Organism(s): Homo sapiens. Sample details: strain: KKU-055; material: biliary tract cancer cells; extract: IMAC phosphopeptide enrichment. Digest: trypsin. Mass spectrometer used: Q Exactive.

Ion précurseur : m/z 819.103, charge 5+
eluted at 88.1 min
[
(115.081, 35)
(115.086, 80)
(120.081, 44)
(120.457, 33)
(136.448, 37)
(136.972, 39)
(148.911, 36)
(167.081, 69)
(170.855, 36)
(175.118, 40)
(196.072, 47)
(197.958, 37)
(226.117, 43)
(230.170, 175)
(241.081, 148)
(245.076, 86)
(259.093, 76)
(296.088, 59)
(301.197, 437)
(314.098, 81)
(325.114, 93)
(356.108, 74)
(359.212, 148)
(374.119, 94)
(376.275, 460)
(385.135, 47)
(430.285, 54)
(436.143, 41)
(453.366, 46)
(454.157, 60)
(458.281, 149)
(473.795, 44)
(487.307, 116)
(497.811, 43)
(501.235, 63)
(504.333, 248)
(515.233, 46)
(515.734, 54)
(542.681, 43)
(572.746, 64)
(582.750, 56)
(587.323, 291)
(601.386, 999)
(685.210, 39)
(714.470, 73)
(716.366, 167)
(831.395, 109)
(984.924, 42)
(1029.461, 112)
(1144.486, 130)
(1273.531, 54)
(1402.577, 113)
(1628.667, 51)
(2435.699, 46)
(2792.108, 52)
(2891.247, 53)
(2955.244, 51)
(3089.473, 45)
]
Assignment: [+229.1629]-EVEEDS[+79.9663]EDEEMS[+79.9663]EDEEDDS[+79.9663]S[+79.9663]GEEVVIPQK[+229.1629]
Conf.: probable
Other possibilities: n/a
PTMs: a TMT 6/10/11-plex tag on the N-terminus, phosphorylation on S6, phosphorylation on S12, phosphorylation on S19, phosphorylation on S20 and a TMT 6/10/11-plex tag on K29
Elemental formula: C147[13C]8H245N33[15N]2O83P4S
Explained intensity: 71%
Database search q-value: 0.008
Organism: Homo sapiens
Observed mass: 4090.479 Da
Order taken from the database: S6-V25
Fragment ions:
m/z 226.117: internal PQ
m/z 230.170: cleaved tag
m/z 241.081: internal EE-H2O
m/z 245.076: internal ED
m/z 259.093: internal EE
m/z 301.197: y(3)++
m/z 356.108: internal EED-H2O
m/z 359.212: b(1)
m/z 374.119: internal EED
m/z 376.275: y(1)
m/z 430.285: a(2)
m/z 458.281: b(2)
m/z 487.307: y(2)-NH3
m/z 504.333: y(2)
m/z 587.323: b(3)
m/z 601.386: y(3)
m/z 714.470: y(4)
m/z 716.366: b(4)
m/z 831.395: b(5)
m/z 1029.461: b(7)-H3PO4
m/z 1144.486: b(8)-H3PO4
m/z 1273.531: b(9)-H3PO4
m/z 1402.577: b(10)-H3PO4